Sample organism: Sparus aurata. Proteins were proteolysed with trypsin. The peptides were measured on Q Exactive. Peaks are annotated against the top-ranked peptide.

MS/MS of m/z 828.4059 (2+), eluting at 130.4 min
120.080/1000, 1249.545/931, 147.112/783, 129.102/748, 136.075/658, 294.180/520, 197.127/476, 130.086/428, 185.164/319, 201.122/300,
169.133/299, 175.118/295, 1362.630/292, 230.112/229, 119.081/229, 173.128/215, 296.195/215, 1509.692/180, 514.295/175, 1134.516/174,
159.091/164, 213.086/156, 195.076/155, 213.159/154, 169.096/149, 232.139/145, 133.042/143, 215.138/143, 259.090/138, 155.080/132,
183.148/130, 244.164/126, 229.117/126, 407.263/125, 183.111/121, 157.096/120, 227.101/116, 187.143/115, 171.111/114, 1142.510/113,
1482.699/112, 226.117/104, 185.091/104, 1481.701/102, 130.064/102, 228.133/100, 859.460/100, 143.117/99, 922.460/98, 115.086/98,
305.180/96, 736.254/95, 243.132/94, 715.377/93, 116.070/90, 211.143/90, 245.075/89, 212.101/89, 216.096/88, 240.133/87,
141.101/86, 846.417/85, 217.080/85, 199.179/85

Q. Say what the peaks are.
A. y1 (147.112), y2 (294.180), y3 (407.263), y9 (1142.510), b4 (514.295), b7 (859.460), b9 (1134.516), b10 (1249.545), b11 (1362.630), b12 (1509.692), y1-H2O (129.102), y1-NH3 (130.086), b2-H2O (227.101), a1 (116.070), a12 (1481.701), internal-PFTC(+57.02)DD (736.254), imm F (120.080), imm C(cam) (133.042), a12 M+1 (1482.699)

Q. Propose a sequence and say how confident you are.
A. (+42.01)-TTLRPFTC(+57.02)DDLFK
Match probability: 99%

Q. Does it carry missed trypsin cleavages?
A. None.

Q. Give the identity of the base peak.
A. m/z 120.080 is imm F: the immonium ion of phenylalanine.